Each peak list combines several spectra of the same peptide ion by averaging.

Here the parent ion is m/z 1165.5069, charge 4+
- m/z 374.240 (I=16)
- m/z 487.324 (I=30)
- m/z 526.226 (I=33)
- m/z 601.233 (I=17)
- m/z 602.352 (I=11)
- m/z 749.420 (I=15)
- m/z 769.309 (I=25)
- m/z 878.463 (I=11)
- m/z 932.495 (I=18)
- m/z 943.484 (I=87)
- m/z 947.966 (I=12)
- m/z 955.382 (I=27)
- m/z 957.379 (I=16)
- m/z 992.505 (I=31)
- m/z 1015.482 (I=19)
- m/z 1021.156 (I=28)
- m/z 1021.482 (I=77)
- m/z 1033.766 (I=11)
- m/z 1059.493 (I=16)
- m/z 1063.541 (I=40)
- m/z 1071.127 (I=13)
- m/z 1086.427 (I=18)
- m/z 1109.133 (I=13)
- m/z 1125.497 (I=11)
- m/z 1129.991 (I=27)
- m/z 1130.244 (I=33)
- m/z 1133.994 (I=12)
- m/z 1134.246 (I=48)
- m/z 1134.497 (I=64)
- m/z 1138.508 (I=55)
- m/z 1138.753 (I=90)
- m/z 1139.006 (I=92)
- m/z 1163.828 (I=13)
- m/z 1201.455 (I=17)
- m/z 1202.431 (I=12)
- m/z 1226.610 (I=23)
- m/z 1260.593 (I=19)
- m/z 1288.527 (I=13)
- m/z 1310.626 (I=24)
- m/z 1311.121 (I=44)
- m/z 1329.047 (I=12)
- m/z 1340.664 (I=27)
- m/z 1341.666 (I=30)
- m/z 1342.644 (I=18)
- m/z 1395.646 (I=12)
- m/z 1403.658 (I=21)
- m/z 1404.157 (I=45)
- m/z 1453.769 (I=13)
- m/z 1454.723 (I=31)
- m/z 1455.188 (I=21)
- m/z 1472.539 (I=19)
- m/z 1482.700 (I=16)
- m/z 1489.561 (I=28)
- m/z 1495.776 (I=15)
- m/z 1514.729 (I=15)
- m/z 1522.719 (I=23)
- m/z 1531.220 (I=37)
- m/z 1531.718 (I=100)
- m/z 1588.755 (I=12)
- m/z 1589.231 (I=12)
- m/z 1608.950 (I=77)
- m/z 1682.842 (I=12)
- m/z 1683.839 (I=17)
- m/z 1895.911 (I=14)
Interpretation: GGNM[+15.9949]VDRDWM[+15.9949]DSSNPGTWTDESRHPDTQLN[+0.9840]YANEFDLNIK (0.35); else GGN[+0.9840]M[+15.9949]VDRDWM[+15.9949]DSSNPGTWTDESRHPDTQLNYANEFDLNIK (0.30); else GGNM[+15.9949]VDRDWM[+15.9949]DSSN[+0.9840]PGTWTDESRHPDTQLNYANEFDLNIK (0.25)
Fragment assignments, assuming the first: 1531.718 y26^2+, 1021.482 y26^3+, 1404.157 y23^2+, 1311.121 y22^2+, 1063.541 y9, 526.226 b6-CH4SO, 992.505 y8, 1454.723 y12, 487.324 y4, 1341.666 y11, 1226.610 y10, 1522.719 y26-H2O^2+, 1260.593 y21^2+, 1683.839 y14, 1059.493 y27^3+, 374.240 y3, 749.420 y6, 1895.911 y16, 1395.646 y35^3+, 1588.755 y27^2+, 1589.231 y27^2+ isotope, 878.463 y7, 602.352 y5

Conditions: Biological source: Escherichia coli. Dissociation method: HCD.